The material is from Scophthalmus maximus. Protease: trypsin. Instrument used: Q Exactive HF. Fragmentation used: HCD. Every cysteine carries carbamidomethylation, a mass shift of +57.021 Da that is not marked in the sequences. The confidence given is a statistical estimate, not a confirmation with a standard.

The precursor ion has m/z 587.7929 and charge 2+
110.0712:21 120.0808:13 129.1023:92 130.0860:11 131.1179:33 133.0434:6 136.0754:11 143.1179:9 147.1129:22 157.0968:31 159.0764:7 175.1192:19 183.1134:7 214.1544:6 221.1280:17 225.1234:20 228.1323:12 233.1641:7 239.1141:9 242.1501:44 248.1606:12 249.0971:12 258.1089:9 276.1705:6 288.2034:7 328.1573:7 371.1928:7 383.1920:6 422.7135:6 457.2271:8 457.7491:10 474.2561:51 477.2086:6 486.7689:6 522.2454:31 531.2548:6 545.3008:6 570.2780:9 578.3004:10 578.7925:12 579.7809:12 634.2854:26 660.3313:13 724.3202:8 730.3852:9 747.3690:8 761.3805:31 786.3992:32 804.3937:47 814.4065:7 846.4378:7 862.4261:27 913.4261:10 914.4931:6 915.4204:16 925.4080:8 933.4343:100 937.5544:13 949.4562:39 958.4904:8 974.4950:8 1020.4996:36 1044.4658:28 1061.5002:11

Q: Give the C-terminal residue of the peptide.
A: That is lysine (K).

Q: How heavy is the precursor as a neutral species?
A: 1173.571 Da, calculated as (m/z − 1.00728) × 2.

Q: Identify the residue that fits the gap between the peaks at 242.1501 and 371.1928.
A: Taking the difference yields 129.0427, in agreement with glutamate (E), residue mass 129.0426.

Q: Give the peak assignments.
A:
  147.1129 y1 +K
  248.1606 y2 +T
  474.2561 y4 +PE
  634.2854 y5 +C
  747.3690 y6 +L
  804.3937 y7 +G
  933.4343 y8 +E
  1061.5002 y9 +Q
  531.2548 y9^2+
  242.1501 b2 +IQ
  371.1928 b3 +E
  129.1023 y1-H2O
  130.0860 y1-NH3
  457.2271 y4-NH3
  915.4204 y8-H2O
  1044.4658 y9-NH3
  522.2454 y9-H2O^2+
  225.1234 b2-NH3
  214.1544 a2
  578.7925 prec-H2O^2+
  258.1089 int QE
  133.0434 imm C(cam)

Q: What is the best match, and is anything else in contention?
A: IQEGLCPETK
Conf.: 0.99